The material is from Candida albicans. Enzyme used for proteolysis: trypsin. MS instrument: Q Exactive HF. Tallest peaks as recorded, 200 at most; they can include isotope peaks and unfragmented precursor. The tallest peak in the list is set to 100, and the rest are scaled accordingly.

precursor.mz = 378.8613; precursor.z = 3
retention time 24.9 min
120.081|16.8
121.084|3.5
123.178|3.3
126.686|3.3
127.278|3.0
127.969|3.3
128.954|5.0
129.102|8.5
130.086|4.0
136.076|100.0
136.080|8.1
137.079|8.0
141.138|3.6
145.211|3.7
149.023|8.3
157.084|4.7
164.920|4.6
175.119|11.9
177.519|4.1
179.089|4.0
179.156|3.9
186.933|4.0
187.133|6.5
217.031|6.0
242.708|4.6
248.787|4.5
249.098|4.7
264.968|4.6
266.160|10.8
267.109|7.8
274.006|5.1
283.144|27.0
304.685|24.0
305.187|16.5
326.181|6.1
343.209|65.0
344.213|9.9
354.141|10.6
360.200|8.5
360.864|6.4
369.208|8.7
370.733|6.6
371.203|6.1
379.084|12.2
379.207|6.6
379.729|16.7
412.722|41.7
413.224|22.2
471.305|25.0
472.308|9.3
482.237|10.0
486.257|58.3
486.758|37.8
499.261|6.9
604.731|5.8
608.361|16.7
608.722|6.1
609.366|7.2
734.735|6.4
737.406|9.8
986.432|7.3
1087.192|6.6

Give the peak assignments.
y1 175.12
y3 343.21
y4 471.31
y5 608.36
y5^2 304.69
y6 737.41
y6^2 369.21
y7^2 412.72
y8^2 486.26
y3-NH3 326.18
y6-H2O^2 360.20
a2 283.14
int(EH-H2O) 249.10
int(HK) 266.16
int(EH) 267.11
int(SEH) 354.14
int(SEHK) 482.24
imm(F) 120.08
imm(Y) 136.08
imm(F)+i 121.08
imm(Y)+i 137.08
y5^2+i 305.19
y3+i 344.21
y7^2+i 413.22
y4+i 472.31
y8^2+i 486.76
y5+i 609.37

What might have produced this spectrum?
YFSEHKPAR
Confidence in the match: near certain
Other contenders: -